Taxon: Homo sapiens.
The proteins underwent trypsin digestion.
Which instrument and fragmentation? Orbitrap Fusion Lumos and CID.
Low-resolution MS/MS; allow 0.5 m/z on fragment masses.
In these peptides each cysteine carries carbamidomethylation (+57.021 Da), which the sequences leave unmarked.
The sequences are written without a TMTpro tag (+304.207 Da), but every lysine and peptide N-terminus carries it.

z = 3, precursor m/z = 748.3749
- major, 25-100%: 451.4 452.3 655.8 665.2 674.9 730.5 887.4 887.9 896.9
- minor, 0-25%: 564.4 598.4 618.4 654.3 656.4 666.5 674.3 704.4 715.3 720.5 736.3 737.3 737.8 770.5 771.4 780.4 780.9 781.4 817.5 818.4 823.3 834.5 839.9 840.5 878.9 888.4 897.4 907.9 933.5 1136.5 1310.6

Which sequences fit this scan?
YWPDDTEVYGDFK
Assignment confidence: very strong
Close rivals: none

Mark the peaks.
  451.4 y1
  452.3 y1 13C
  598.4 y2
  654.3 b2
  655.8 b8²⁺
  737.3 b9²⁺
  770.5 y4
  771.4 y4 13C
  823.3 b11²⁺
  887.9 b12-H2O²⁺
  896.9 b12²⁺
  933.5 y5
  1310.6 b8